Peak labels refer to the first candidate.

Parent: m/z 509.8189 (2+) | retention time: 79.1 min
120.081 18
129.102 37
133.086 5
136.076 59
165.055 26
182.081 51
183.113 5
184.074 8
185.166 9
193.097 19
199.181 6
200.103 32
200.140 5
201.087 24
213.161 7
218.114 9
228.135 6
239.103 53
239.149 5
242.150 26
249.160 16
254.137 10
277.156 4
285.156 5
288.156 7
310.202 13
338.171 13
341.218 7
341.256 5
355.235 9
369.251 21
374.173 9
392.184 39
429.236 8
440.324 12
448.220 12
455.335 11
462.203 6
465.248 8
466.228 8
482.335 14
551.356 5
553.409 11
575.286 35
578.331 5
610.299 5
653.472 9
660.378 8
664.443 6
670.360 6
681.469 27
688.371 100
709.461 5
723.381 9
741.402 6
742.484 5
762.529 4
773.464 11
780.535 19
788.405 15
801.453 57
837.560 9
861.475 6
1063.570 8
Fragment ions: imm. Y (136.08), y1 (182.08), y2 (239.10), int(QVG) (285.16), y3 (338.17), int(IQV) (341.22), int(KVL) (341.26), int(LIQ) (355.24), b4 (440.32), y4-H2O (448.22), y4 (466.23), b5 (553.41), a6 (653.47), b6-NH3 (664.44), b6 (681.47), b7-H2O (762.53), b7 (780.54), b8 (837.56)
Matches:
- VKVLIQVGY 98%
Chemical formula: C49H83N11O12 | Calculated mass: 1017.6223 Da | Bond coverage: 5 of 8 | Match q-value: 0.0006 | Source protein: Mitochondrial carrier homolog 2 (MTCH2, Q9Y6C9) | Position in protein: 24-32 | Species: Homo sapiens | Stretches of unproven order: V1-L4

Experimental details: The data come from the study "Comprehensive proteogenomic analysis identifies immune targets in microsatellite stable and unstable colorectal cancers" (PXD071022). The sample was obtained from Homo sapiens. The analysis was done without digesting the sample with a protease. The data come from Orbitrap Ascend.